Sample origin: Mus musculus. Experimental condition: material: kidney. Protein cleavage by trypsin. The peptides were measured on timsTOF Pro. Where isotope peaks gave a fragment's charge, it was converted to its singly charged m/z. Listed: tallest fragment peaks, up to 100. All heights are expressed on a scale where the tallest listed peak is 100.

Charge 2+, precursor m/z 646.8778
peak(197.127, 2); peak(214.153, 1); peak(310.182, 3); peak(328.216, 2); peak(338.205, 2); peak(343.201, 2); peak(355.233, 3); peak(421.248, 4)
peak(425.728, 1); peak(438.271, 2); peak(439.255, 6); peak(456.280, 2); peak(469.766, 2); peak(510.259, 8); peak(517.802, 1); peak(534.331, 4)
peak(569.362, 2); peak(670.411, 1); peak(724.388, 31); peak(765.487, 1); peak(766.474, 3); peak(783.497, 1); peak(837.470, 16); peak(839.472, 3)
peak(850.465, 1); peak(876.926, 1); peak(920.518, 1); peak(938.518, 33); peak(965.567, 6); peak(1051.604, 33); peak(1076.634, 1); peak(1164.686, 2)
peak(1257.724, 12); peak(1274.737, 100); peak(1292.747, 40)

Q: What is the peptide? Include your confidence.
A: QLLTLK(hib)AEYK [90%]

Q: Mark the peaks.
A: 214.153 a(2); 338.205 b(3)-17; 355.233 b(3); 438.271 b(4)-18; 439.255 b(4)-17; 456.280 b(4); 469.766 y(7)^2+; 510.259 y(4); 569.362 b(5); 724.388 y(5); 765.487 b(6)-18; 766.474 b(6)-17; 783.497 b(6); 837.470 y(6); 920.518 y(7)-18; 938.518 y(7); 965.567 b(8)-18; 1051.604 y(8); 1164.686 y(9); 1292.747 prec